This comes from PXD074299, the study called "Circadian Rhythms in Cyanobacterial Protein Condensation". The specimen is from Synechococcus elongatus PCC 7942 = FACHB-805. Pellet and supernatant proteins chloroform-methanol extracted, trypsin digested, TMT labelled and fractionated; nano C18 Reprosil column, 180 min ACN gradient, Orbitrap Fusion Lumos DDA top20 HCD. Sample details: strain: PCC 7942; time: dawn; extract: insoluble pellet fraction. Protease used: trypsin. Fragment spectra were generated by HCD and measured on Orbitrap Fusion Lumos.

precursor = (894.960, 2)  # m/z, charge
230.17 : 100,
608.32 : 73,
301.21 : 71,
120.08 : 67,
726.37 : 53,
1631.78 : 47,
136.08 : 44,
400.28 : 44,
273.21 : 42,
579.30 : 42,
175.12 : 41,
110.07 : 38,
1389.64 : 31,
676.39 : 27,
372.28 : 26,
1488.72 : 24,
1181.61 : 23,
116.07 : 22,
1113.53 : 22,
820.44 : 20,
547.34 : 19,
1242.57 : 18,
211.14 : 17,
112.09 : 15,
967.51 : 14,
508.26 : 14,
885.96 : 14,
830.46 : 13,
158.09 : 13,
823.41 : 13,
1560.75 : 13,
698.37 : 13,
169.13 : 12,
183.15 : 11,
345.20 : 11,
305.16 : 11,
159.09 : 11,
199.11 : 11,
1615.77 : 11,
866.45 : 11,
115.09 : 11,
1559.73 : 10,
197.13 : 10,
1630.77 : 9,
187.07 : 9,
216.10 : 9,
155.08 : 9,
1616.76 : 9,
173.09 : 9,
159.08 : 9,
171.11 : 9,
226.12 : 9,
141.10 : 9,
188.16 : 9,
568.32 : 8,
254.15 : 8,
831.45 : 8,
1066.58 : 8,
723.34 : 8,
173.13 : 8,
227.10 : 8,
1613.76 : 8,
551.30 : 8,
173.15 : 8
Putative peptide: [TMT6plex]-AVFEGSFVN[Deamidated]ASQFR
Assignment confidence: 0.99
Competing matches: -
Modified residues: a TMT 6/10/11-plex tag on the N-terminus and deamidation on N9 | Elemental formula: C79[13C]4H122N19[15N]O24 | Theoretical neutral mass: 1787.9045 Da | Matched intensity: 57% | Cleavages seen: 9 of 13 | Protein's organism: Synechococcus elongatus | Neutral mass: 1787.905 Da | Residues the ladder does not order: G5-S6, A10-F13
Peak identities:
230.17 : 100 [whole tag],
608.32 : 73 [y5],
301.21 : 71 [b1],
120.08 : 67 [immonium F],
726.37 : 53 [n/a],
1631.78 : 47 [n/a],
136.08 : 44 [n/a],
400.28 : 44 [b2],
273.21 : 42 [a1],
579.30 : 42 [n/a],
175.12 : 41 [y1],
110.07 : 38 [n/a],
1389.64 : 31 [y12],
676.39 : 27 [b4],
372.28 : 26 [a2],
1488.72 : 24 [y13],
1181.61 : 23 [b9],
116.07 : 22 [n/a],
1113.53 : 22 [y10],
820.44 : 20 [b6],
547.34 : 19 [b3],
1242.57 : 18 [y11],
211.14 : 17 [n/a],
112.09 : 15 [immonium R-NH3],
967.51 : 14 [b7],
508.26 : 14 [n/a],
885.96 : 14 [p-H2O^2+],
830.46 : 13 [n/a],
158.09 : 13 [y1-NH3],
823.41 : 13 [n/a],
1560.75 : 13 [n/a],
698.37 : 13 [n/a],
169.13 : 12 [n/a],
183.15 : 11 [n/a],
345.20 : 11 [n/a],
305.16 : 11 [y2-NH3],
159.09 : 11 [n/a],
199.11 : 11 [n/a],
1615.77 : 11 [n/a],
866.45 : 11 [n/a],
115.09 : 11 [n/a],
1559.73 : 10 [n/a],
197.13 : 10 [n/a],
1630.77 : 9 [n/a],
187.07 : 9 [int(EG)],
216.10 : 9 [int(SQ)],
155.08 : 9 [n/a],
1616.76 : 9 [n/a],
173.09 : 9 [n/a],
159.08 : 9 [int(AS)],
171.11 : 9 [n/a],
226.12 : 9 [n/a],
141.10 : 9 [n/a],
188.16 : 9 [n/a],
568.32 : 8 [n/a],
254.15 : 8 [n/a],
831.45 : 8 [n/a],
1066.58 : 8 [b8],
723.34 : 8 [y6],
173.13 : 8 [n/a],
227.10 : 8 [n/a],
1613.76 : 8 [n/a],
551.30 : 8 [n/a],
173.15 : 8 [n/a]